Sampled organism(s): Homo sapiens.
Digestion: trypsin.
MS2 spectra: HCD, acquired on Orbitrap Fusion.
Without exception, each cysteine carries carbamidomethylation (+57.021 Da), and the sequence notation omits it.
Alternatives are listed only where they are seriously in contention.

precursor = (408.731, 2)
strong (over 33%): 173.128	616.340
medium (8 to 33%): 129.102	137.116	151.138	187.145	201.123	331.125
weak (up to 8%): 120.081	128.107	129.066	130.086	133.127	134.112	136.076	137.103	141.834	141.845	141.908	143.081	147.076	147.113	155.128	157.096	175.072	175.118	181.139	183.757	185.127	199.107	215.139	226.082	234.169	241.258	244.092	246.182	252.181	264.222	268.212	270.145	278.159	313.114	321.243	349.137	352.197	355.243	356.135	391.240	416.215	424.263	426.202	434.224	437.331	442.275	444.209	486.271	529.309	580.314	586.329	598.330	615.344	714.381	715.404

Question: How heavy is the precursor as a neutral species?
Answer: (m/z − 1.00728) × 2 = 815.447 Da.

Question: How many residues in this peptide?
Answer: It has 8 residues.

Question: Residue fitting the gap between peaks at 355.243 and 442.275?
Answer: The match is serine (S): gap 87.032, residue mass 87.032.

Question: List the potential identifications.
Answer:
* TVSSSSLK[Label:13C(6)15N(2)], 99%

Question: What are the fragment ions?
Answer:
137.12  y1-H2O
147.08  internal SS-CO
155.13  y1
173.13  a2
175.07  internal SS
201.12  b2
268.21  y2
270.15  b3-H2O
349.14  internal SSSS
355.24  y3
424.26  y4-H2O
442.28  y4
444.21  b5-H2O
529.31  y5
598.33  y6-H2O
616.34  y6
715.40  y7

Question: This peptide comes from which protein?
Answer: CWF19-like protein 2 (CWF19L2, Q2TBE0), residues 164 to 171.

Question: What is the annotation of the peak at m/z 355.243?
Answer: What appears at m/z 355.243 is y3, namely the last 3 residues (SLK), charge 1+.